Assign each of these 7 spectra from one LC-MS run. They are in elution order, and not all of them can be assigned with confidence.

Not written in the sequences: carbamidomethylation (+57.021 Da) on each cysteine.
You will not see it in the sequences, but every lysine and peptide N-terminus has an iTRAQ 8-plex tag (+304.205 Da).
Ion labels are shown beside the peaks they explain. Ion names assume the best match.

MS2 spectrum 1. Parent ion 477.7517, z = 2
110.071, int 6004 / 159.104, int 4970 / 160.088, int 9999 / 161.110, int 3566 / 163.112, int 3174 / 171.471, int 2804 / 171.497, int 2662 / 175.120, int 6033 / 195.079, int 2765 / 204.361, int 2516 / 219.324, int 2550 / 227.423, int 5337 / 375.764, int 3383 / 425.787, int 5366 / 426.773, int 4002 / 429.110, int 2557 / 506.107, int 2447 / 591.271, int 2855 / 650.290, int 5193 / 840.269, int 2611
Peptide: no peptide assigned

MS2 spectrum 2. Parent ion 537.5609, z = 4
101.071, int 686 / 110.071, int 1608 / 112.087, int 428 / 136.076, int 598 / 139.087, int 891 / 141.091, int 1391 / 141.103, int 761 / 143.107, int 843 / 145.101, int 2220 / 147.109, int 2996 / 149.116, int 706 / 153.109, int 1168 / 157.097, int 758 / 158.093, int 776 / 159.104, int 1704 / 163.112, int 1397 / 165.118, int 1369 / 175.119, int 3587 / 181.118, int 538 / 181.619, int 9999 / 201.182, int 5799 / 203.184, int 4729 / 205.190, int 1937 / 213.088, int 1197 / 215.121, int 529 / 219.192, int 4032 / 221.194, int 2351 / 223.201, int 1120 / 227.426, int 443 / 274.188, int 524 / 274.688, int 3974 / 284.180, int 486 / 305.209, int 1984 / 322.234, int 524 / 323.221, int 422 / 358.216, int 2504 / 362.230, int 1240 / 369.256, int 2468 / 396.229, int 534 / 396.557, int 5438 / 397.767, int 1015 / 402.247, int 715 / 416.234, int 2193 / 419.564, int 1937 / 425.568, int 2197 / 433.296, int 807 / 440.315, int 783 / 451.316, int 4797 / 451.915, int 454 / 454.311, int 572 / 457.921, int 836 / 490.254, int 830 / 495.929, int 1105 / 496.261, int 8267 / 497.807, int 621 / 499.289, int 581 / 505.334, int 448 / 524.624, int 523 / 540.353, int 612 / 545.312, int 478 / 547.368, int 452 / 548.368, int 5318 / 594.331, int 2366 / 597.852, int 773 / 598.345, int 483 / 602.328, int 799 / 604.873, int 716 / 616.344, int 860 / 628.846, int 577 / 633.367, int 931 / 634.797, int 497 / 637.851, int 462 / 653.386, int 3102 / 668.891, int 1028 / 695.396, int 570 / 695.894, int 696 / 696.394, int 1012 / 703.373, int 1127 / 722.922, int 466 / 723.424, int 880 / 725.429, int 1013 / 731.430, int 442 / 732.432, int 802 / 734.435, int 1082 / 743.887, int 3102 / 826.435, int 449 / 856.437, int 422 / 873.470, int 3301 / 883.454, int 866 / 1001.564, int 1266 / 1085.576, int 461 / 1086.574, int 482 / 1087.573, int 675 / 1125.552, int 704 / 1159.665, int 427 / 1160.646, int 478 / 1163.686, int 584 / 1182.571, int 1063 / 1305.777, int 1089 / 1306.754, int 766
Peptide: no peptide assigned

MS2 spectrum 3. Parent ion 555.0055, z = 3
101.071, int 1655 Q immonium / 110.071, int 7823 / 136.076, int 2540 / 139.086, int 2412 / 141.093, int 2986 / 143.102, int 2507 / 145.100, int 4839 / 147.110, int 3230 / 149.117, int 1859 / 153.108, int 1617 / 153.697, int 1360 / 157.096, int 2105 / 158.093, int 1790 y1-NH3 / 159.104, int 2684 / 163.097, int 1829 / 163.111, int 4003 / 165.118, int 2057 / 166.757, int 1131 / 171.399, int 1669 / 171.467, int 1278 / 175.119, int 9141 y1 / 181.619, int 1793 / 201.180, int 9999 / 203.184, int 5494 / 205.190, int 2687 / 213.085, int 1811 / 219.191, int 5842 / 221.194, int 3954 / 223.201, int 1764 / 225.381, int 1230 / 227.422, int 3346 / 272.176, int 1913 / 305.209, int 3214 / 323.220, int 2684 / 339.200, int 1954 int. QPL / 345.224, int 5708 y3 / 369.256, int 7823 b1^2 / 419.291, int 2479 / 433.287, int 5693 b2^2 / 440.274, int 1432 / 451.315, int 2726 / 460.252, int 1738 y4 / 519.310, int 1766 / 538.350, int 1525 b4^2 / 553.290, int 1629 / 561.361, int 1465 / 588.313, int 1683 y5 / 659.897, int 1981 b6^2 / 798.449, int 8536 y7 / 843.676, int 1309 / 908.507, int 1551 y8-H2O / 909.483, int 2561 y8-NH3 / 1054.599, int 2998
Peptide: KQPLQDVAR
Probability: 0.90
Mods: only the fixed ones; Theoretical neutral mass: 1662.0038 Da; Precursor mass error: -5.5 ppm; Explained intensity: 33%; Order taken from the database: P3-L4, V7-A8

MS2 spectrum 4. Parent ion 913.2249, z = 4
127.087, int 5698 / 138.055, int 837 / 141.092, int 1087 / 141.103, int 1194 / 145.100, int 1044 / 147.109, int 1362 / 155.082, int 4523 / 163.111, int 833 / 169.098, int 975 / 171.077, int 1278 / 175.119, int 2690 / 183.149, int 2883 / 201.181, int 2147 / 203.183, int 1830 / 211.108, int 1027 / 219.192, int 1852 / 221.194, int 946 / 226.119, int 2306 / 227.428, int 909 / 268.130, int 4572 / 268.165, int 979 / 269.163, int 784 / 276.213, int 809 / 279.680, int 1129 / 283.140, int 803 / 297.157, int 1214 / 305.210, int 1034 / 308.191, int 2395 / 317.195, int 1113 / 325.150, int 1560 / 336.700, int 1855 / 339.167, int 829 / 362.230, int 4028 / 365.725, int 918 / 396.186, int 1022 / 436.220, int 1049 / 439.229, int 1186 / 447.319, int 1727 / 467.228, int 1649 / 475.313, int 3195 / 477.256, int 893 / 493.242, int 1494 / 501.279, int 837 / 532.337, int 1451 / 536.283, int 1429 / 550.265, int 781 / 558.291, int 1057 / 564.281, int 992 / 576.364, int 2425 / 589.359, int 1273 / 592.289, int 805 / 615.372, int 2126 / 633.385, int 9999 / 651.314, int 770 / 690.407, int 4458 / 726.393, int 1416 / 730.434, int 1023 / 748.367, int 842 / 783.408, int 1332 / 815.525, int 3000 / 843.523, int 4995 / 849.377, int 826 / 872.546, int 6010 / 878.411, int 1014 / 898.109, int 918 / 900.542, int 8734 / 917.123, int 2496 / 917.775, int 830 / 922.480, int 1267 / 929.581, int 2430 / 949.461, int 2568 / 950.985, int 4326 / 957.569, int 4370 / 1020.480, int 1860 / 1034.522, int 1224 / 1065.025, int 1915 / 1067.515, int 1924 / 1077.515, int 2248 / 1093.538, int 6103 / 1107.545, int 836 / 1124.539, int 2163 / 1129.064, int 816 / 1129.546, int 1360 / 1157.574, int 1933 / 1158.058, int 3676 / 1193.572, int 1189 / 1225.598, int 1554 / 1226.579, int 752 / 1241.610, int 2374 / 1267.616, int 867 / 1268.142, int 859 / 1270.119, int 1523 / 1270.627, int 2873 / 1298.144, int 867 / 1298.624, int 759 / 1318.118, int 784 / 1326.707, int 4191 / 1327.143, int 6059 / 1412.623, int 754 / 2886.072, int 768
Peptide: no confident match

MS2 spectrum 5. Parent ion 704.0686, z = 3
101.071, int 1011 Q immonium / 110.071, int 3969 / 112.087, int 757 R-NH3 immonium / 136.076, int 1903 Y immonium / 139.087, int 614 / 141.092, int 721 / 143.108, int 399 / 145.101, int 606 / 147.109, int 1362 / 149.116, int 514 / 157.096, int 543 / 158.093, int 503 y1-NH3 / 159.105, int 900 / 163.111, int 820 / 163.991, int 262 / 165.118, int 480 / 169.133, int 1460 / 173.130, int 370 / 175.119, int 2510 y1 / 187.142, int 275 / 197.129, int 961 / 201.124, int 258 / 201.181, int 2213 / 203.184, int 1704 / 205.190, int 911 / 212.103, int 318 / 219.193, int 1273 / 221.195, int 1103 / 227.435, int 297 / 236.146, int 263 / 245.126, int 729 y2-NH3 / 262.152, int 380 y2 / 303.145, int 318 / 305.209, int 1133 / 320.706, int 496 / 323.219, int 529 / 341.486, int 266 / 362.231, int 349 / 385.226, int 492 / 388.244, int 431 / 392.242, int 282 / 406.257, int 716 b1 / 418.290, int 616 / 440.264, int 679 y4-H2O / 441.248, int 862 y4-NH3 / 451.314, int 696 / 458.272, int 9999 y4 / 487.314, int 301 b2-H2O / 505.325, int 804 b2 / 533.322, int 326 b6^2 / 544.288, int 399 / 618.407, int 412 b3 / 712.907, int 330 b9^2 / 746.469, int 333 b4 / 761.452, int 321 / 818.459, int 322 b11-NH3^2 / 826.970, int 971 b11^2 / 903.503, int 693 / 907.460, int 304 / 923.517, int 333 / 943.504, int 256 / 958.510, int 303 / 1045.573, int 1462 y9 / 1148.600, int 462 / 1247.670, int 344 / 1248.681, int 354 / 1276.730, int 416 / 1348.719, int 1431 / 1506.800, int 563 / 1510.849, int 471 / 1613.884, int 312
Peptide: TVLQYRPVYIDPVSR
Probability: 0.98
Mods: only the fixed ones; Theoretical neutral mass: 2109.1889 Da; Precursor mass error: -2.3 ppm; Explained intensity: 42%; Order taken from the database: Y5-R6, P7-Y9, I10-D11, P12-V13

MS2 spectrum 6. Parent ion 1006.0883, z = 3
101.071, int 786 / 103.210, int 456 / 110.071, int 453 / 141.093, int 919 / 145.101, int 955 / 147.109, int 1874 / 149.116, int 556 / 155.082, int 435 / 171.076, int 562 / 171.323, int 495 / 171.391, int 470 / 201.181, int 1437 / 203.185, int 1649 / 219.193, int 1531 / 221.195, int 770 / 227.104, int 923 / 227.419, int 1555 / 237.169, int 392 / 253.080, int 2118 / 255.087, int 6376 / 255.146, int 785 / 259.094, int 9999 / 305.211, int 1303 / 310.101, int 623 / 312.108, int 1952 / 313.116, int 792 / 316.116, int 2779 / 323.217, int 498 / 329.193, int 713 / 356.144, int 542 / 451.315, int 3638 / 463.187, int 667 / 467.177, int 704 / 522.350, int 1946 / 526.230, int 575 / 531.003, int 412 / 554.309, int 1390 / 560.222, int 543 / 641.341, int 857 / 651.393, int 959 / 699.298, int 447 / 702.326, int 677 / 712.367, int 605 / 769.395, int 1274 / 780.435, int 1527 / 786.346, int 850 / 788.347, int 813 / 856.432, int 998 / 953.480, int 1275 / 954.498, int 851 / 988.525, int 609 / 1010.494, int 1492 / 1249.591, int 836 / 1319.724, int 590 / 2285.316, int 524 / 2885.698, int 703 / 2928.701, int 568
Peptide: unassigned

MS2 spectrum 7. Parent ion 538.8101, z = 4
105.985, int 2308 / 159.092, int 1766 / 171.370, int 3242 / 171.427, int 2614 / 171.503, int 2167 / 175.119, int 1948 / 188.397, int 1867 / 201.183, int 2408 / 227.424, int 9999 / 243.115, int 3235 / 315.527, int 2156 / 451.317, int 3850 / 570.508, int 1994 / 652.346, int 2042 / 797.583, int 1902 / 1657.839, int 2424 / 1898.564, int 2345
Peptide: none found

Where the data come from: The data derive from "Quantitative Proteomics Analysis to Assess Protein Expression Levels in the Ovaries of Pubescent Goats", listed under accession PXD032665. The sample originates from Capra hircus. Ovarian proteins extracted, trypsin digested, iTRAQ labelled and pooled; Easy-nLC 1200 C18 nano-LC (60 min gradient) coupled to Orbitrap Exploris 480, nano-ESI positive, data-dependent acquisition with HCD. Recorded for this sample: strain: Anhui white goat; material: ovary; itraq mix: prepubertal and pubertal ovaries. Digestion: trypsin.